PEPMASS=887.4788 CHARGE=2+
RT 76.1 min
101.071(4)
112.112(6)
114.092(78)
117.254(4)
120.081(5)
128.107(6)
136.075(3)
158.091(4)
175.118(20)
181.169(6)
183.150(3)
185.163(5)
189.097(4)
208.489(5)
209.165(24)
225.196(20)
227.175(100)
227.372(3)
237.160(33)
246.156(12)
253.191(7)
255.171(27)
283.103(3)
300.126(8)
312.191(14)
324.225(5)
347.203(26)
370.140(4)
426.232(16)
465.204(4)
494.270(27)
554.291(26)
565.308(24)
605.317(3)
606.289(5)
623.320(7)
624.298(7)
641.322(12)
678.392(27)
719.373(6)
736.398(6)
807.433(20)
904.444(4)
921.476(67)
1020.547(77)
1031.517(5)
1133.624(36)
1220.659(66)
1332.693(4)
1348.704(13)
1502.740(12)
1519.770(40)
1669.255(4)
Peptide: [Acetyl]-VIGNQSLVNELAFTAR
P(correct): 0.80
Precursor neutral mass: 1772.943 Da
Fragment annotation: y1 at 175.118 | y2 at 246.156 | y3 at 347.203 | y4 at 494.270 | y5 at 565.308 | y6 at 678.392 | y7 at 807.433 | y8 at 921.476 | y9 at 1020.547 | y10 at 1133.624 | y11 at 1220.659 | y14 at 1519.770 | b2 at 255.171 | b3 at 312.191 | b4 at 426.232 | b5 at 554.291 | b6 at 641.322 | y1-NH3 at 158.091 | y8-NH3 at 904.444 | b2-H2O at 237.160 | b6-H2O at 623.320 | b6-NH3 at 624.298 | b7-H2O at 736.398 | a1 at 114.092 | a2 at 227.175 | imm(Q) at 101.071 | imm(F) at 120.081

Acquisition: Sampled organism(s): Homo sapiens. Recorded for this sample: run type: fraction series; material: kidney cortex biopsy, pooled; fraction: gel slice 17. Digestion enzyme: trypsin. Spectrometer: Q Exactive HF.